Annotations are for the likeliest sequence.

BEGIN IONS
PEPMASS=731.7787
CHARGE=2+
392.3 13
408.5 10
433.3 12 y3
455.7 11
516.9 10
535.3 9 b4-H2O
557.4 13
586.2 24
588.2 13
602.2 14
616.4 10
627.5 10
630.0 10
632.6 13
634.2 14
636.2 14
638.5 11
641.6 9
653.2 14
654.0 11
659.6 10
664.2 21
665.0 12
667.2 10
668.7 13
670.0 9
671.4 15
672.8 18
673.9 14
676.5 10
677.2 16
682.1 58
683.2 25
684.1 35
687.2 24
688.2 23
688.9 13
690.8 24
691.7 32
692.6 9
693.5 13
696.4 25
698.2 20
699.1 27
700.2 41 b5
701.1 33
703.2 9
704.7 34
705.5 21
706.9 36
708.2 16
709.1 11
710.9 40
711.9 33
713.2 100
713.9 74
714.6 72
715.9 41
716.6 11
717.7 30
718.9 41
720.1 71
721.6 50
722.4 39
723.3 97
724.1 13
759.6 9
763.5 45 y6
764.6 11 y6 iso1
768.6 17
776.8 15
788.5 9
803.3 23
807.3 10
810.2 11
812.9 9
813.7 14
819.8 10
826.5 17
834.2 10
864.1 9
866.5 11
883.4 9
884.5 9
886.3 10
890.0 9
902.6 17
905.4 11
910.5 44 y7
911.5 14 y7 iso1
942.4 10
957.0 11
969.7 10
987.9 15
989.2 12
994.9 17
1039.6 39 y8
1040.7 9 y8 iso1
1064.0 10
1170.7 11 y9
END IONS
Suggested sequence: EYMEM[Oxidation]DSQEER
P(correct): 0.99
Other contenders: -
Formula: C57H87N15O26S2
Mass error: +2.8 ppm
Matched intensity: 11%
Backbone bonds with an ion: 5 of 10
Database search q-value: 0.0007
Precursor neutral mass: 1461.543 Da
Order not shown by the fragments: E1-Y2, D6-Q8, E9-R11

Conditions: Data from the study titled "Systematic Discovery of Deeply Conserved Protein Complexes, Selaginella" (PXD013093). The specimen is from Selaginella moellendorffii. Sample conditions: run type: fraction series; material: green tissue; extract: native protein extract, size exclusion chromatography; fraction: SEC fraction 12. Enzyme: trypsin. The instrument in this experiment was Orbitrap Fusion Lumos. Fragment masses are of low resolution, good to about 0.5 m/z.